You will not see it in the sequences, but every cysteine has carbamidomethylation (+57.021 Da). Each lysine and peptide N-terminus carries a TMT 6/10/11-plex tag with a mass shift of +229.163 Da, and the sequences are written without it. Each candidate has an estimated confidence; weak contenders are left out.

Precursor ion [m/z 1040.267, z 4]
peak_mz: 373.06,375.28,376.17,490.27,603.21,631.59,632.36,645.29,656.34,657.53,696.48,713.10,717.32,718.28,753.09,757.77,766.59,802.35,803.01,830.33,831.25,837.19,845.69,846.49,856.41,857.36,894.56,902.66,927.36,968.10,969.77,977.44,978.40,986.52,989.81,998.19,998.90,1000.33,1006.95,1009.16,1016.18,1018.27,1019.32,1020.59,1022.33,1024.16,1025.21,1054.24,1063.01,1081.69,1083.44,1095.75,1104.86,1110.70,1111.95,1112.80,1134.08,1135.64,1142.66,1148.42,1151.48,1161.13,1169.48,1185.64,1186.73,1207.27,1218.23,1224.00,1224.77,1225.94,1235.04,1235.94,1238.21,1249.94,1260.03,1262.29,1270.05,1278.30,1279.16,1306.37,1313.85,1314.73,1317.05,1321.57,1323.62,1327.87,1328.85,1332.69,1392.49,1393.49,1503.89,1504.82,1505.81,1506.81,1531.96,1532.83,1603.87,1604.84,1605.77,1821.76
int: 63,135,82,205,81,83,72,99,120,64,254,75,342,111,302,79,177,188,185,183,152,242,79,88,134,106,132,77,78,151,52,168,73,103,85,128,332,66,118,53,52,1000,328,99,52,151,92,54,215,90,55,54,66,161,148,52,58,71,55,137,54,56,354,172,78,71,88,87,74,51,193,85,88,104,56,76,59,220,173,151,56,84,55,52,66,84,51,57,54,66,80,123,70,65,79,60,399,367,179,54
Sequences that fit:
* ESPLSLYNEELVSMNVQGDYEPIDATGFININ(+0.98)SLR	0.95
PTMs: deamidation on N32; Monoisotopic mass: 4157.0354 Da; Cleavages seen: 21 of 34; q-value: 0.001; Protein match: Argininosuccinate synthase (Ass1, P16460); Location: 364-398; Observed mass: 4157.039 Da
Peak annotations: y3 at 375.28, y4 at 490.27, y5 at 603.21, y6 at 717.32, y7 at 830.33, y8 at 977.44, y10 at 1135.64, y12 at 1321.57, y14^2+ at 766.59, y17^2+ at 969.77, y18^2+ at 998.90, y19^2+ at 1063.01, y20^2+ at 1111.95, y21^2+ at 1169.48, y22^2+ at 1235.04, y23^2+ at 1278.30, y24^2+ at 1327.87, b4 at 656.34, b6 at 856.41, b10^2+ at 696.48, b11^2+ at 753.09, b12 at 1603.87, b14 at 1821.76, b16^2+ at 1018.27, b18^2+ at 1110.70, b20^2+ at 1249.94, b4 isotope at 657.53, y6 isotope at 718.28, y8 isotope at 978.40, b12 isotope at 1604.84

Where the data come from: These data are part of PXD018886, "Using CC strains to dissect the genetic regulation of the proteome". The sample is from Mus musculus. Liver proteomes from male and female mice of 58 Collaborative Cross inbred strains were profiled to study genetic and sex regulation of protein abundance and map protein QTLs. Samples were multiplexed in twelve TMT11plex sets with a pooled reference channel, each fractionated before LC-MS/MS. The digesting enzyme was trypsin. Note that the data were acquired on Orbitrap Fusion Lumos with CID fragmentation. Expect fragment mass errors of up to 0.5 m/z.